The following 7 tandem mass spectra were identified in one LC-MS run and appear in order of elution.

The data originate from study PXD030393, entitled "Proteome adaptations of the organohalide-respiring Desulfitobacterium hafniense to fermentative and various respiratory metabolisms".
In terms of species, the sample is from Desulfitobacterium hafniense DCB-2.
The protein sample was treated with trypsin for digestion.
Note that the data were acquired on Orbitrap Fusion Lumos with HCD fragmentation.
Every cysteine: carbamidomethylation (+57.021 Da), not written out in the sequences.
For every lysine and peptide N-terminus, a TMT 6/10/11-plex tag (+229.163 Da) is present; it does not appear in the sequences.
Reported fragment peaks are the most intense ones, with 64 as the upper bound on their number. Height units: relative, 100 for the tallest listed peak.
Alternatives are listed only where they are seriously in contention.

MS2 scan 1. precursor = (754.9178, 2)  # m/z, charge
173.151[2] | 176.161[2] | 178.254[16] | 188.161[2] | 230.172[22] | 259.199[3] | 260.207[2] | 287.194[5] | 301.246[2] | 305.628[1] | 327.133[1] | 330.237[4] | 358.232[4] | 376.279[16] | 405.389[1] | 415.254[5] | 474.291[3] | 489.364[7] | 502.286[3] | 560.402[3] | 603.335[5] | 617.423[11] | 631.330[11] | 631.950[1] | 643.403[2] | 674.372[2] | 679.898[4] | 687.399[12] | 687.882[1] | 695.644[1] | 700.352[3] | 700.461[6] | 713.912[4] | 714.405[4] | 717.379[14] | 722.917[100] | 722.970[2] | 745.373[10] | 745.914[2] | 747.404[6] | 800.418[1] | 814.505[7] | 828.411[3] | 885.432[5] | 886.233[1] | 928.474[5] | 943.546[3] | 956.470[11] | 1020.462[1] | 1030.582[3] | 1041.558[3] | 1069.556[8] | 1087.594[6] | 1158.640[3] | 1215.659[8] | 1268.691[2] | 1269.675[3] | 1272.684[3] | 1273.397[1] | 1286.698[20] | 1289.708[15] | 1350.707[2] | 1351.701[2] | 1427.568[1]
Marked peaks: {"376.279": "y1 +K", "489.364": "y2 +L", "560.402": "y3 +A", "617.423": "y4 +G", "287.194": "b1 +G", "358.232": "b2 +A", "415.254": "b3 +G", "502.286": "b4 +S", "631.330": "b5 +E", "745.373": "b6 +N", "1020.462": "b9 +M[Oxidation]GA", "700.461": "y5-CH4SO", "814.505": "y6-CH4SO", "943.546": "y7-CH4SO", "1030.582": "y8-CH4SO", "1158.640": "y10-CH4SO", "828.411": "b7-CH4SO", "885.432": "b8-CH4SO", "956.470": "b9-CH4SO", "1069.556": "b10-CH4SO", "259.199": "a1", "330.237": "a2", "474.291": "a4", "603.335": "a5", "717.379": "a6", "722.917": "parent-CH4SO(2+)", "745.914": "parent-H2O(2+)", "230.172": "cleaved tag"}
Rank 1: GAGSENM[Oxidation]GALK
Chance of being right: 0.99
Mods: oxidation on M7
Chemical formula: C57[13C]8H111N15[15N]2O21S
Error: +9.3 ppm
Matched intensity: 66%
Cleavages seen: 10 of 10
Protein: Hydro-lyase, Fe-S type, tartrate/fumarate subfamily, alpha subunit (Dhaf_4397, B8FVK0)
Taxon: Desulfitobacterium hafniense

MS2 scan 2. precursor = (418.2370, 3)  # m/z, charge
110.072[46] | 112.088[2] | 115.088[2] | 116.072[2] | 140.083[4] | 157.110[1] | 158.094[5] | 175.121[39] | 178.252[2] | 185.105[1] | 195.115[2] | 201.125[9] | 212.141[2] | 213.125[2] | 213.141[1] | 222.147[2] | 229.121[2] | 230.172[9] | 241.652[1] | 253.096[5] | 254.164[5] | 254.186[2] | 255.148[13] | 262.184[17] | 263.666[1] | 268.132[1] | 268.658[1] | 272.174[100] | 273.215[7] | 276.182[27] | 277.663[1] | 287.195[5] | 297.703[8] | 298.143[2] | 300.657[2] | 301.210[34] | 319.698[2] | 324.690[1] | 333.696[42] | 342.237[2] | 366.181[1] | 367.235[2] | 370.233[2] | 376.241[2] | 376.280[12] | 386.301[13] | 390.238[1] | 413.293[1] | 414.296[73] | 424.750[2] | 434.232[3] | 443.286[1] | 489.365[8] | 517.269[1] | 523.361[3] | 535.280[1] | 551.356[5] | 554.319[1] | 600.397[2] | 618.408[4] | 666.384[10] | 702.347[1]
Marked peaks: {"175.121": "y1 +R", "272.174": "y2 +P", "702.347": "y6", "301.210": "b1 +A", "414.296": "b2 +L", "551.356": "b3 +H", "276.182": "b3(2+)", "666.384": "b4 +D", "333.696": "b4(2+)", "390.238": "b5(2+) +L", "157.110": "y1-H2O", "158.094": "y1-NH3", "254.164": "y2-H2O", "255.148": "y2-NH3", "324.690": "b4-H2O(2+)", "424.750": "b6-H2O(2+)", "273.215": "a1", "386.301": "a2", "523.361": "a3", "201.125": "int LS", "229.121": "int DL", "253.096": "int HD", "366.181": "int LHD", "110.072": "immonium H", "112.088": "immonium R-NH3", "230.172": "cleaved tag"}
Rank 1: ALHDLSDPR
Chance of being right: 0.99
Mods: only the fixed ones
Chemical formula: C51[13C]4H90N15[15N]O17
Error: +9.3 ppm
Matched intensity: 81%
Cleavages seen: 7 of 8
Protein: 16S rRNA (cytosine(967)-C(5))-methyltransferase (Dhaf_3851, B8FS79)
Taxon: Desulfitobacterium hafniense

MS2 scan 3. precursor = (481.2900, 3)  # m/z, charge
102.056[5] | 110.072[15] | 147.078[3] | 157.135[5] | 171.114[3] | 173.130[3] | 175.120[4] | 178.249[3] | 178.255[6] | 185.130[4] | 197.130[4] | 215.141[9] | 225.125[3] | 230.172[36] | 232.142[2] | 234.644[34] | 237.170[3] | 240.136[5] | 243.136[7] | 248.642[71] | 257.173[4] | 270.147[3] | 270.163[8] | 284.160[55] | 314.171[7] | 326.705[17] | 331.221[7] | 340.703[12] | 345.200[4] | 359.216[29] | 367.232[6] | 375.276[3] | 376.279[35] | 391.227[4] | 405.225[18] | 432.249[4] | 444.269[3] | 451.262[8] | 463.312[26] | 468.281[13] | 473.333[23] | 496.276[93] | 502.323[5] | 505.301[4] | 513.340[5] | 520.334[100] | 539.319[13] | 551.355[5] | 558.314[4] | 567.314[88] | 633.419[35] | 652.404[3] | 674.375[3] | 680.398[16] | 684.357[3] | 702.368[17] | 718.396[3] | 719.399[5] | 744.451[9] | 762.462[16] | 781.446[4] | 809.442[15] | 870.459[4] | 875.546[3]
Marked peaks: {"376.279": "y1 +K", "463.312": "y2 +S", "520.334": "y3 +G", "633.419": "y4 +L", "762.462": "y5 +E", "875.546": "y6 +L", "359.216": "b1 +E", "496.276": "b2 +H", "248.642": "b2(2+)", "567.314": "b3 +A", "284.160": "b3(2+)", "680.398": "b4 +L", "340.703": "b4(2+)", "809.442": "b5 +E", "405.225": "b5(2+)", "502.323": "y3-H2O", "744.451": "y5-H2O", "331.221": "a1", "468.281": "a2", "539.319": "a3", "652.404": "a4", "781.446": "a5", "157.135": "int AL-CO", "171.114": "int LG", "185.130": "int AL", "215.141": "int LE-CO", "225.125": "int LE-H2O", "243.136": "int LE", "314.171": "int ALE", "102.056": "immonium E", "110.072": "immonium H", "230.172": "cleaved tag"}
Rank 1: EHALELGSK
Chance of being right: 0.99
Mods: only the fixed ones
Chemical formula: C58[13C]8H110N14[15N]2O19
Error: +9.7 ppm
Matched intensity: 79%
Cleavages seen: 8 of 8
Protein: 2-isopropylmalate synthase (leuA, Q24PE3)
Taxon: Desulfitobacterium hafniense

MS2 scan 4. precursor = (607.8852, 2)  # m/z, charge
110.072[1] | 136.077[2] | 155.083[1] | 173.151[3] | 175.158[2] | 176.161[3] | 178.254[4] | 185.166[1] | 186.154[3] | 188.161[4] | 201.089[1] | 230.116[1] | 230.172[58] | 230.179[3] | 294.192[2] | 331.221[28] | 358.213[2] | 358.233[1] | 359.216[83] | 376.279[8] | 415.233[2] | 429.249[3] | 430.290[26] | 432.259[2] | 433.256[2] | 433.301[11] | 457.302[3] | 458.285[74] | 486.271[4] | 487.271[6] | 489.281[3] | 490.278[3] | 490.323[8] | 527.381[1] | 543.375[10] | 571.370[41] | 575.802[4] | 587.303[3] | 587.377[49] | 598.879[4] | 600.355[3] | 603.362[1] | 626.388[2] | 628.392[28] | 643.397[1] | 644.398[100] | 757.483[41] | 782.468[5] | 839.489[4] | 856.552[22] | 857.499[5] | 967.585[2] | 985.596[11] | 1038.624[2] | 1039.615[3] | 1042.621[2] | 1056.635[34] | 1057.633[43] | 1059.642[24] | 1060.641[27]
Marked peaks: {"376.279": "y1 +K", "433.301": "y2 +G", "490.323": "y3 +G", "587.377": "y4 +P", "294.192": "y4(2+)", "644.398": "y5 +G", "757.483": "y6 +I", "856.552": "y7 +V", "359.216": "b1 +E", "458.285": "b2 +V", "571.370": "b3 +I", "628.392": "b4 +G", "782.468": "b6 +PG", "839.489": "b7 +G", "331.221": "a1", "430.290": "a2", "543.375": "a3", "598.879": "parent-H2O(2+)", "155.083": "int GP", "230.172": "cleaved tag"}
Rank 1: EVIGPGGK
Chance of being right: 0.99
Mods: only the fixed ones
Chemical formula: C49[13C]8H97N11[15N]2O15
Error: +10.1 ppm
Matched intensity: 73%
Cleavages seen: 7 of 7
Protein: Polyribonucleotide nucleotidyltransferase (pnp, B8FR00)
Taxon: Desulfitobacterium hafniense

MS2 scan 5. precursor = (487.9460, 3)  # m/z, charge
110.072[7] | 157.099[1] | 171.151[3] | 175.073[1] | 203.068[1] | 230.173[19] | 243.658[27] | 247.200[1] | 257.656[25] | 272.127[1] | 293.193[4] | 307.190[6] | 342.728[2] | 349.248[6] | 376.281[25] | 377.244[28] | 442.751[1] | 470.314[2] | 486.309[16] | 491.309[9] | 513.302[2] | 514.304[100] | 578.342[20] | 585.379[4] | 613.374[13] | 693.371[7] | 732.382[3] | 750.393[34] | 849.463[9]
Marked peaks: {"376.281": "y1 +K", "491.309": "y2 +D", "578.342": "y3 +S", "693.371": "y4 +D", "750.393": "y5 +G", "849.463": "y6 +V", "377.244": "b1 +F", "514.304": "b2 +H", "257.656": "b2(2+)", "613.374": "b3 +V", "307.190": "b3(2+)", "442.751": "b6(2+) +VGD", "732.382": "y5-H2O", "349.248": "a1", "486.309": "a2", "585.379": "a3", "157.099": "int VG", "175.073": "int DS-CO", "203.068": "int DS", "272.127": "int VGD", "110.072": "immonium H", "230.173": "cleaved tag"}
Rank 1: FHVVGDSDK
Chance of being right: 0.99
Mods: only the fixed ones
Chemical formula: C60[13C]8H106N14[15N]2O19
Error: +9.0 ppm
Matched intensity: 89%
Cleavages seen: 8 of 8
Protein: Uncharacterized protein (Dhaf_0245, B8G0P4)
Taxon: Desulfitobacterium hafniense

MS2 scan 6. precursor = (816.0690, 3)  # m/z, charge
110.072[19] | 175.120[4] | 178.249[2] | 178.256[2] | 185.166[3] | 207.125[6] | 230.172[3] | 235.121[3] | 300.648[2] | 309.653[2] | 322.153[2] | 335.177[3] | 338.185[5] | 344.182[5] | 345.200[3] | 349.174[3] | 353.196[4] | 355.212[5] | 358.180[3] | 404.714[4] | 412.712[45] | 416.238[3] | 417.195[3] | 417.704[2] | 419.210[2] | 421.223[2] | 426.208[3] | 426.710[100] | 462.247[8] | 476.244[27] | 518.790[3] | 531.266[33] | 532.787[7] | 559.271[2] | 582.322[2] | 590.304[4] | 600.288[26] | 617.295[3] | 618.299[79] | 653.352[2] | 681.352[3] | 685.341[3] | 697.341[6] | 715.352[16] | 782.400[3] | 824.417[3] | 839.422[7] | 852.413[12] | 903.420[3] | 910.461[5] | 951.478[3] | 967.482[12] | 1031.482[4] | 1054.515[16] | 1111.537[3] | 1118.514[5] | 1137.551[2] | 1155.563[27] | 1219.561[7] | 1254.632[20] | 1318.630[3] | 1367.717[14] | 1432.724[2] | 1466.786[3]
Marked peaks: {"175.120": "y1 +R", "322.153": "y2 +M[Oxidation]", "419.210": "y3 +P", "345.200": "b1 +D", "416.238": "b2 +A", "531.266": "b3 +D", "618.299": "b4 +S", "715.352": "b5 +P", "852.413": "b6 +H", "426.710": "b6(2+)", "951.478": "b7 +V", "476.244": "b7(2+)", "532.787": "b8(2+) +I", "582.322": "b9(2+) +V", "355.212": "y3-CH4SO", "559.271": "y5-CH4SO", "903.420": "y8-CH4SO", "1031.482": "y10-CH4SO", "1118.514": "y11-CH4SO", "1219.561": "y12-CH4SO", "1318.630": "y13-CH4SO", "600.288": "b4-H2O", "697.341": "b5-H2O", "417.704": "b6-H2O(2+)", "590.304": "a4", "824.417": "a6", "207.125": "int PH-CO", "235.121": "int PH", "421.223": "int SPHV", "110.072": "immonium H", "230.172": "cleaved tag"}
Rank 1: DADSPHVIVTSGAGTWGM[Oxidation]PM[Oxidation]R
Chance of being right: 0.99
Mods: oxidation on M18 and oxidation on M20
Chemical formula: C101[13C]4H165N28[15N]O34S2
Error: +9.5 ppm
Matched intensity: 64%
Cleavages seen: 12 of 20
Protein: Metallophosphoesterase (Dhaf_3376, B8G2P4)
Taxon: Desulfitobacterium hafniense

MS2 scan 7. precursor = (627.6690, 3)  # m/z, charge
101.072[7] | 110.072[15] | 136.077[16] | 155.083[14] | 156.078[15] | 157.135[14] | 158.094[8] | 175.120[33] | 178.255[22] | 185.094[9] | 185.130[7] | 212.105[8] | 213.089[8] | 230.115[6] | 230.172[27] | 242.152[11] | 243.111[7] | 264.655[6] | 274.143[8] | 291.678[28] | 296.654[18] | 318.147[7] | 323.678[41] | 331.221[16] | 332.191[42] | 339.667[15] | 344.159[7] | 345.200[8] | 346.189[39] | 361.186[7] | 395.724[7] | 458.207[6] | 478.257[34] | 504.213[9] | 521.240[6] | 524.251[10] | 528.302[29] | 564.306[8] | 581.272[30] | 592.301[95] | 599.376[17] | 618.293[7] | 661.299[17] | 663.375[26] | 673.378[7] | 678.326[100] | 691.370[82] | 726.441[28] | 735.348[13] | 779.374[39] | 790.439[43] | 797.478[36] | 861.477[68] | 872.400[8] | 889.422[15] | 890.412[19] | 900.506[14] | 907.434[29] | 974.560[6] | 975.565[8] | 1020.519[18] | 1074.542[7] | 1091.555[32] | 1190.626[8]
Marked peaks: {"175.120": "y1 +R", "361.186": "y3 +GE", "524.251": "y4 +Y", "581.272": "y5 +G", "678.326": "y6 +P", "339.667": "y6(2+)", "779.374": "y7 +T", "907.434": "y8 +Q", "1020.519": "y9 +I", "1091.555": "y10 +A", "1190.626": "y11 +V", "331.221": "b1 +T", "478.257": "b2 +M[Oxidation]", "592.301": "b3 +N", "691.370": "b4 +V", "790.439": "b5 +V", "861.477": "b6 +A", "974.560": "b7 +I", "158.094": "y1-NH3", "344.159": "y3-NH3", "661.299": "y6-NH3", "889.422": "y8-H2O", "890.412": "y8-NH3", "528.302": "b3-CH4SO", "726.441": "b5-CH4SO", "797.478": "b6-CH4SO", "564.306": "a3", "663.375": "a4", "155.083": "int PG", "157.135": "int AI-CO", "185.130": "int AI", "212.105": "int QT-H2O", "230.115": "int QT", "242.152": "int IQ", "318.147": "int PGY", "504.213": "int PGYGE", "101.072": "immonium Q", "136.077": "immonium Y", "230.172": "cleaved tag"}
Rank 1: TM[Oxidation]NVVAIQTPGYGER
Chance of being right: 0.99
Mods: oxidation on M2
Chemical formula: C78[13C]4H134N21[15N]O26S
Error: +9.9 ppm
Matched intensity: 73%
Cleavages seen: 13 of 14
Protein: 60 kDa chaperonin (Dhaf_0740, B8FW18)
Taxon: Desulfitobacterium hafniense